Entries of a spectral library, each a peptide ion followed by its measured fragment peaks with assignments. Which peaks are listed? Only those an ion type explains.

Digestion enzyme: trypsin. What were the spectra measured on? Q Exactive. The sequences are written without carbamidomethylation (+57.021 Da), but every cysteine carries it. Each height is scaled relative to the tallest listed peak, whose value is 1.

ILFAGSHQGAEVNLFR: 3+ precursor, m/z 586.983
    101.072: 0.02 "Imm-Q"
    102.055: 0.03 "Imm-E"
    110.072: 0.54 "Imm-H"
    120.081: 0.73 "Imm-F"
    175.119: 0.22 "y1"
    191.118: 0.11 "int. FA-CO"
    197.104: 0.02 "int. SH-CO"
    199.181: 0.73 "a2"
    200.141: 0.02 "int. NL-CO"
    207.087: 0.02 "int. SH-H2O"
    219.113: 0.11 "int. FA"
    225.099: 0.07 "int. SH"
    227.176: 0.19 "b2"
    228.135: 0.02 "int. NL"
    233.165: 0.05 "int. LF-CO"
    261.161: 0.04 "int. LF"
    264.111: 0.02 "int. GSH-H2O"
    266.124: 0.05 "int. HQ"
    282.119: 0.04 "int. GSH"
    305.160: 0.03 "y2-NH3"
    322.188: 0.05 "y2"
    353.156: 0.08 "int. SHQ"
    410.178: 0.04 "int. GSHQ"
    435.271: 0.04 "y3"
    549.314: 0.06 "y4"
    648.377: 0.13 "y5"
    684.839: 0.04 "y13-NH3^2"
    693.346: 0.10 "y13^2"
    777.425: 0.14 "y6"
    848.467: 0.04 "y7"
    905.484: 1.00 "y8"
    1033.543: 0.47 "y9"
    1170.599: 0.22 "y10"
    1532.754: 0.19 "y14"
Estimated confidence: 0.99

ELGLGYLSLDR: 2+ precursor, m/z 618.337
    102.056: 0.14 "a1"
    136.076: 0.38 "Imm-Y"
    143.118: 0.17 "int. LG-CO"
    158.093: 0.11 "y1-NH3"
    171.113: 0.10 "int. LG"
    173.129: 0.07 "int. LS-CO"
    175.120: 0.68 "y1"
    183.113: 0.03 "int. LS-H2O"
    193.097: 0.10 "int. GY-CO"
    201.124: 0.11 "int. LS"
    215.140: 0.73 "a2"
    221.092: 0.09 "int. GY"
    225.124: 0.54 "b2-H2O"
    228.135: 0.06 "int. GLG"
    229.119: 0.03 "int. LD"
    243.134: 0.11 "b2"
    249.161: 0.04 "int. YL-CO"
    273.119: 0.09 "y2-NH3"
    277.155: 0.03 "int. YL"
    282.145: 0.06 "b3-H2O"
    290.146: 0.04 "y2"
    300.155: 0.17 "b3"
    334.174: 0.04 "int. LGY"
    386.200: 0.03 "y3-NH3"
    395.226: 0.07 "b4-H2O"
    403.234: 0.03 "y3"
    452.250: 0.04 "b5-H2O"
    490.265: 0.27 "y4"
    603.349: 0.41 "y5"
    766.410: 0.20 "y6"
    823.433: 1.00 "y7"
    993.537: 0.63 "y9"
Estimated confidence: 0.99

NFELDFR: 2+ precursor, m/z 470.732
    120.081: 0.87 "Imm-F"
    158.093: 0.11 "y1-NH3"
    175.119: 0.21 "y1"
    234.125: 0.28 "a2"
    235.107: 0.08 "int. DF-CO"
    245.093: 0.13 "b2-NH3"
    249.124: 0.04 "int. FE-CO"
    262.119: 0.03 "b2"
    263.102: 0.01 "int. DF"
    277.118: 0.01 "int. FE"
    305.162: 0.08 "y2-NH3"
    322.188: 1.00 "y2"
    358.163: 0.01 "int. ELD"
    437.215: 0.08 "y3"
    550.302: 0.17 "y4"
    661.329: 0.09 "y5-H2O"
    679.344: 0.22 "y5"
    826.417: 0.02 "y6"
Estimated confidence: 0.99